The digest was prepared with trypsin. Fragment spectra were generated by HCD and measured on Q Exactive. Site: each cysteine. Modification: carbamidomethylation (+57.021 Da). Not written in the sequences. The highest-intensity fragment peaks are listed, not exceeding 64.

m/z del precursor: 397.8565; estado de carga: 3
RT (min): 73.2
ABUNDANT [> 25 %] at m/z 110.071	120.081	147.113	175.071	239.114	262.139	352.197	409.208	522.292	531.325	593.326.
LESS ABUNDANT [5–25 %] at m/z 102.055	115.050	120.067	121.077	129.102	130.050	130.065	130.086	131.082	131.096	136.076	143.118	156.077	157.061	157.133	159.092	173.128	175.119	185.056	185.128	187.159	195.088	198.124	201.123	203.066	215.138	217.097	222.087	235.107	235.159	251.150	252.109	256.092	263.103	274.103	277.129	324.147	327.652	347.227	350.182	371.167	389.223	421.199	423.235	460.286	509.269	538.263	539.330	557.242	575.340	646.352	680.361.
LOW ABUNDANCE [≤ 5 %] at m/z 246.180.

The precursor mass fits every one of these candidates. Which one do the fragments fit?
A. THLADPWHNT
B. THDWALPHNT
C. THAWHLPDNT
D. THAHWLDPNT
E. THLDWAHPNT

The peptide is THLADPWHNT (A). Looking at matched b and y ions, we get 8 for A, 3 for B, 2 for C, 2 for D and 3 for E.

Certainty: secure
Peak labels: 102.055 is y1-H2O, 110.071 is imm H, 120.067 is y1, 159.092 is imm W, 239.114 is b2, 327.652 is y5^2, 352.197 is b3, 371.167 is y3, 423.235 is b4, 538.263 is b5, 557.242 is y4